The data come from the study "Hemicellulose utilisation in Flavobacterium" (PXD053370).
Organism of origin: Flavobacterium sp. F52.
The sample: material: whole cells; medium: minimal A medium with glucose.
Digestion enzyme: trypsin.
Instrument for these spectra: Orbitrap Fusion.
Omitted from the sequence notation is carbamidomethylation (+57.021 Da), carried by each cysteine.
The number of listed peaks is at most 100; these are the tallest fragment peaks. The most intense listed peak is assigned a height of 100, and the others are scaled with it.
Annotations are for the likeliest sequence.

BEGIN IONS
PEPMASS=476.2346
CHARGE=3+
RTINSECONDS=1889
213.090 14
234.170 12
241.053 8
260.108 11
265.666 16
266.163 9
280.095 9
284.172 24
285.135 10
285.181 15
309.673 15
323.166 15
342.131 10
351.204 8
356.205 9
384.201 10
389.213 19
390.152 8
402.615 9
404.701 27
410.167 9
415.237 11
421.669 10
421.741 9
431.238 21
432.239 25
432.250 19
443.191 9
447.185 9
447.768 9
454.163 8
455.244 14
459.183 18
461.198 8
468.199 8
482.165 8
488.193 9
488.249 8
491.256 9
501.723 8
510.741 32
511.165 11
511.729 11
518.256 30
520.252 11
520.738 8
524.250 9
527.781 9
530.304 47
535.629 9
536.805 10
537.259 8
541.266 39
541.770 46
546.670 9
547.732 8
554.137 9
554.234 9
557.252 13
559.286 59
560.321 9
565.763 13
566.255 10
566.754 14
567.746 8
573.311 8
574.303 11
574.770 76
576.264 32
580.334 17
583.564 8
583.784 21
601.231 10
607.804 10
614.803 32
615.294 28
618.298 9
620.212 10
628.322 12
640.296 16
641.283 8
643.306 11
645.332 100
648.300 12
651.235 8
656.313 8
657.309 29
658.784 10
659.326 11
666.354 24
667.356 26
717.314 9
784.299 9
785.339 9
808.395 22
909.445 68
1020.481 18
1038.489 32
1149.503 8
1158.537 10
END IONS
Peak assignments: y2 +HK = 284.172 | y3 +F = 431.238 | y4 +V = 530.304 | y5 +D = 645.332 | y5²⁺ = 323.166 | y6 +Y = 808.395 | y6²⁺ = 404.701 | y7 +T = 909.445 | y8 +E = 1038.489 | y9²⁺ +Q = 583.784 | y10²⁺ +F = 657.309 | b3 +LFQ = 389.213 | b4 +E = 518.256 | y8-H2O = 1020.481 | y8-H2O²⁺ = 510.741 | y9-NH3 = 1149.503 | y9-H2O²⁺ = 574.770 | y10-H2O²⁺ = 648.300 | internal VFH = 384.201
Match: LFQETYDVFHK
Conf.: almost certain, 99%
Molecular formula: C68H95N15O19 | Calculated monoisotopic mass: 1425.6929 Da | Precursor mass error: -7.6 ppm | Matched intensity: 37% | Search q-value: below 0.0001 | Protein match: Adenosine 5'-phosphosulfate reductase (cysH, A0A444W3I4) | Measured neutral mass: 1425.682 Da